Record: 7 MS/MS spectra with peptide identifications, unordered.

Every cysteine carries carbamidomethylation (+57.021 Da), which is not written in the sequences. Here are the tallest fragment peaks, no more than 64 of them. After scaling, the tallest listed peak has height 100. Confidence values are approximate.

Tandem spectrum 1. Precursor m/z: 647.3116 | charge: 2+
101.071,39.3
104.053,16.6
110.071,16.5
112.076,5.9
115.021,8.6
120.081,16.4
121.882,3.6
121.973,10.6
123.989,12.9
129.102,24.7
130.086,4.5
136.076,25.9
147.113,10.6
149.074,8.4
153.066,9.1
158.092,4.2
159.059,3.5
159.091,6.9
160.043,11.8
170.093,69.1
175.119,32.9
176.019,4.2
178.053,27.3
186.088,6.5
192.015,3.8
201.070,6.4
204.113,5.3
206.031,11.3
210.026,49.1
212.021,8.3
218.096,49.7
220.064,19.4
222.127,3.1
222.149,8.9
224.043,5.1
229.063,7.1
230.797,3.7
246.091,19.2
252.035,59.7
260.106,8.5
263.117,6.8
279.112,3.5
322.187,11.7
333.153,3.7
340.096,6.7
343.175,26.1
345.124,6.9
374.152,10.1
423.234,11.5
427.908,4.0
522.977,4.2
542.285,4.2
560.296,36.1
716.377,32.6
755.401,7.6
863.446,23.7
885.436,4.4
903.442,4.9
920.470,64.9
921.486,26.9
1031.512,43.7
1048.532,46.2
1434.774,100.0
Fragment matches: {"y1": 175.119, "y2": 322.187, "y3": 423.234, "y4": 560.296, "y6": 716.377, "y7": 863.446, "y8": 920.470, "y9": 1048.532, "b2": 246.091, "b3": 374.152, "y1-NH3": 158.092, "y4-H2O": 542.285, "y8-NH3": 903.442, "y9-NH3": 1031.512, "b2-NH3": 229.063, "a2": 218.096, "int. QGF": 333.153, "imm(Q)": 101.071, "imm(M)": 104.053, "imm(H)": 110.071, "imm(F)": 120.081}
Likeliest peptide: NMQGFGVHTFR
Estimated confidence: very strong, 99%
Elemental formula: C57H84N18O15S

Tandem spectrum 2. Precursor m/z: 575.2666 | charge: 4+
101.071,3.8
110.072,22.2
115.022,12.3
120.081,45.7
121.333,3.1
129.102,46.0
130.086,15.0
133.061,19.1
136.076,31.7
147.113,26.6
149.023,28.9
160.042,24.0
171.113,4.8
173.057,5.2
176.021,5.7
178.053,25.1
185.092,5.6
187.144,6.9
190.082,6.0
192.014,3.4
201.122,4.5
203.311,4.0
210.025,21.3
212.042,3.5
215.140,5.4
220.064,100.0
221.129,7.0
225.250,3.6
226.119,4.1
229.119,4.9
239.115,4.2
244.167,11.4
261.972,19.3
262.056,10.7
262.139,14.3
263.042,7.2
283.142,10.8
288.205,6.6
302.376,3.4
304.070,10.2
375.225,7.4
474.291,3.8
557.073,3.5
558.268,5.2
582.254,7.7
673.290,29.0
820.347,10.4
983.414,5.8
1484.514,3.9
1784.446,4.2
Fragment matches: {"y1": 147.113, "y2": 262.139, "y3": 375.225, "y4": 474.291, "b5": 558.268, "b6": 673.290, "b7": 820.347, "b8": 983.414, "y1-H2O": 129.102, "y1-NH3": 130.086, "imm(H)": 110.072, "imm(F)": 120.081, "imm(Y)": 136.076}
Likeliest peptide: TREGNDFYHEMKDSNVLDK
Estimated confidence: strong, 90%
Elemental formula: C97H148N28O35S

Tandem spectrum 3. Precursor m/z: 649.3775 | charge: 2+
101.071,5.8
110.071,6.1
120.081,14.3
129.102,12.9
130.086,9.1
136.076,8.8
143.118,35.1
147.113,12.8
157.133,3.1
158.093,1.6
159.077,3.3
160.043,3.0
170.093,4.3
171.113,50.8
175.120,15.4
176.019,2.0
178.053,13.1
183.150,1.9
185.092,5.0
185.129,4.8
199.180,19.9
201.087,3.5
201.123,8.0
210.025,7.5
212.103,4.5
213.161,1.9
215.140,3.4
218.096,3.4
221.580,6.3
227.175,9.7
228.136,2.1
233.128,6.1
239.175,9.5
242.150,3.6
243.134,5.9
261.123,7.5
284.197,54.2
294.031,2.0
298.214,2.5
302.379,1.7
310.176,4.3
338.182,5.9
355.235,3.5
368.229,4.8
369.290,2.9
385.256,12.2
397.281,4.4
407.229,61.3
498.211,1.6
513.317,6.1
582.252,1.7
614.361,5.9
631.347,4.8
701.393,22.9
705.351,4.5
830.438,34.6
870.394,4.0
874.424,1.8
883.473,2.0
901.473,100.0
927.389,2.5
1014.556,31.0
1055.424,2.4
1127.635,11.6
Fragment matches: {"y1": 175.120, "y3": 385.256, "y4": 513.317, "y5": 614.361, "y6": 701.393, "y7": 830.438, "y8": 901.473, "y9": 1014.556, "y10": 1127.635, "b2": 171.113, "b3": 284.197, "b4": 397.281, "y1-NH3": 158.093, "y3-NH3": 368.229, "y8-H2O": 883.473, "a2": 143.118, "int. IA-CO": 157.133, "int. IA": 185.129, "int. LI-CO": 199.180, "int. AE": 201.087, "int. VL": 213.161, "int. LI": 227.175, "int. LIA": 298.214, "imm(Q)": 101.071}
Likeliest peptide: AVLIAESTQPIR
Estimated confidence: very strong, 99%
Elemental formula: C57H100N16O18

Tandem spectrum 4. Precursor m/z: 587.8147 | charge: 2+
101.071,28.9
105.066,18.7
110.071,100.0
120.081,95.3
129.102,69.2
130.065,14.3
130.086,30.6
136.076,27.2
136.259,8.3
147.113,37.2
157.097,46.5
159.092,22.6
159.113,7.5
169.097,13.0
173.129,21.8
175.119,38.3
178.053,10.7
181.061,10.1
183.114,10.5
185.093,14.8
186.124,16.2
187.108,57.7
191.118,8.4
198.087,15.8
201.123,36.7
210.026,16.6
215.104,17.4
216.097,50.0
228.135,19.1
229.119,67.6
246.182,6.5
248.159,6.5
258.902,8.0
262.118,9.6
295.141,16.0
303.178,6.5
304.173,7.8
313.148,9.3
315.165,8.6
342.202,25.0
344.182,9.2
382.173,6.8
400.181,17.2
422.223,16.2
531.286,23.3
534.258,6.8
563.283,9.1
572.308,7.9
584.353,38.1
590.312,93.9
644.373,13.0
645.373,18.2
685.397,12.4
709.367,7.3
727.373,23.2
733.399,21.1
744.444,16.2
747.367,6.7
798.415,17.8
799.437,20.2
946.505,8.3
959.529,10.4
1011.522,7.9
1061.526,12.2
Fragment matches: {"y1": 175.119, "y2": 303.178, "y5": 584.353, "y6": 685.397, "y7": 799.437, "y8": 946.505, "y9": 1061.526, "b2": 229.119, "a2": 201.123, "int. NTP-H2O": 295.141, "int. NTP": 313.148, "imm(Q)": 101.071, "imm(F)": 120.081}
Likeliest peptide: IDFNTPALQR
Estimated confidence: very strong, 99%
Elemental formula: C52H83N15O16

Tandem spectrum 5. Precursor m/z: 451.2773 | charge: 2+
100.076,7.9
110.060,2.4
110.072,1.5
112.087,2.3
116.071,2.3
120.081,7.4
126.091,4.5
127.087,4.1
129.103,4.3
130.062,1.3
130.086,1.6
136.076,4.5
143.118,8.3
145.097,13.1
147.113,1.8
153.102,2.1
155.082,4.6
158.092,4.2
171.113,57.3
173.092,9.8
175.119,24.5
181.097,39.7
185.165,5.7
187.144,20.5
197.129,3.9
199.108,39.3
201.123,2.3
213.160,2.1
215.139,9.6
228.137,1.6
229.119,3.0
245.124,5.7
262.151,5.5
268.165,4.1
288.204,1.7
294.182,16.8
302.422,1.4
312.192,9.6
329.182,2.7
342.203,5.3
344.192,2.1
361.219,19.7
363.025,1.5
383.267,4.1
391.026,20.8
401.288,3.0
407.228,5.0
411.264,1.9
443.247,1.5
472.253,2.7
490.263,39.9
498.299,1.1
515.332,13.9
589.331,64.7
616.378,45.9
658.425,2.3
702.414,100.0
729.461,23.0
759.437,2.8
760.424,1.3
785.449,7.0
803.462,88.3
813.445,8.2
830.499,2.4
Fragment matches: {"y1": 175.119, "y2": 288.204, "y3": 401.288, "y4": 515.332, "y5": 616.378, "y6": 729.461, "b2": 173.092, "y1-NH3": 158.092, "y4-NH3": 498.299, "b2-H2O": 155.082, "b3-H2O": 268.165, "a2": 145.097, "imm(R-NH3)": 112.087}
Likeliest peptide: ATITNLLR
Estimated confidence: very strong, 99%
Elemental formula: C39H72N12O12

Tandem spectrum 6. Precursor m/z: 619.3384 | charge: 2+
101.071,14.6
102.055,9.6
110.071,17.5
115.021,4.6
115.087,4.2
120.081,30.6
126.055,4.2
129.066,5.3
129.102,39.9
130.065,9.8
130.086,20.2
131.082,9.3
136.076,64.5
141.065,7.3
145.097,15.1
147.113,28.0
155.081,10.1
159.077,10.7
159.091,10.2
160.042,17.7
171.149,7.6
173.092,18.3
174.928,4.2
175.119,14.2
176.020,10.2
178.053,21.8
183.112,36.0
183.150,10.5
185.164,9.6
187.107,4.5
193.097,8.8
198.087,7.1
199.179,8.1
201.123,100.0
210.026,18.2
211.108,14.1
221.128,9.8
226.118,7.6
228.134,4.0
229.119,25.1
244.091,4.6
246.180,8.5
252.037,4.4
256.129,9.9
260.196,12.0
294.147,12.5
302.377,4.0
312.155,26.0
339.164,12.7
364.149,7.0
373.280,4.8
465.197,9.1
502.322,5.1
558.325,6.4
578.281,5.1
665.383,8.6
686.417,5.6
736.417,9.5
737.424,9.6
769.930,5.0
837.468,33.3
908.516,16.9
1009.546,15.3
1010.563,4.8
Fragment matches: {"y1": 147.113, "y2": 260.196, "y3": 373.280, "y4": 502.322, "y5": 665.383, "y6": 736.417, "y7": 837.468, "y8": 908.516, "y9": 1009.546, "b2": 229.119, "y1-H2O": 129.102, "y1-NH3": 130.086, "b2-H2O": 211.108, "b3-H2O": 312.155, "a1": 102.055, "a2": 201.123, "int. TA-CO": 145.097, "int. TA-H2O": 155.081, "int. TA": 173.092, "int. AYE": 364.149, "int. TAYE": 465.197, "imm(Y)": 136.076}
Likeliest peptide: EVTATAYEIIK
Estimated confidence: very strong, 99%
Elemental formula: C56H92N12O19

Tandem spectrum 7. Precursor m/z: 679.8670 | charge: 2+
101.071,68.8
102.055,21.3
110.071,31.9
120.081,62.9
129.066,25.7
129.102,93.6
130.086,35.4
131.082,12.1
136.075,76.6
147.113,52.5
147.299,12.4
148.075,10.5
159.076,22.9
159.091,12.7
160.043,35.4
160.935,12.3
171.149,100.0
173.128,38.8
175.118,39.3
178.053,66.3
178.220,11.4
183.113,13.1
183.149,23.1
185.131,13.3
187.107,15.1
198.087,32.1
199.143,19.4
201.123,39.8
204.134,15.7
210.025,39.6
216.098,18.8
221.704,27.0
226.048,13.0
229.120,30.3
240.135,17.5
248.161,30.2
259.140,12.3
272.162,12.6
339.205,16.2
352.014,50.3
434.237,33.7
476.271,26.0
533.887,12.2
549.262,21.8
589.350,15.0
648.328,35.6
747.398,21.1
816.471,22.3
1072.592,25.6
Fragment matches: {"y1": 147.113, "y2": 248.161, "y4": 476.271, "y5": 589.350, "y7": 816.471, "y10": 1072.592, "b2": 159.076, "b3": 216.098, "y1-H2O": 129.102, "y1-NH3": 130.086, "b3-H2O": 198.087, "a2": 131.082, "imm(Q)": 101.071}
Likeliest peptide: ASGAGAQNLIDLTK
Estimated confidence: very strong, 99%
Elemental formula: C57H99N17O21

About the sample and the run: For digestion, trypsin was used. Instrument for these spectra: Orbitrap Fusion. These are deconvoluted peaks, so an ion of higher charge, the precursor included, can appear at its 1+ m/z.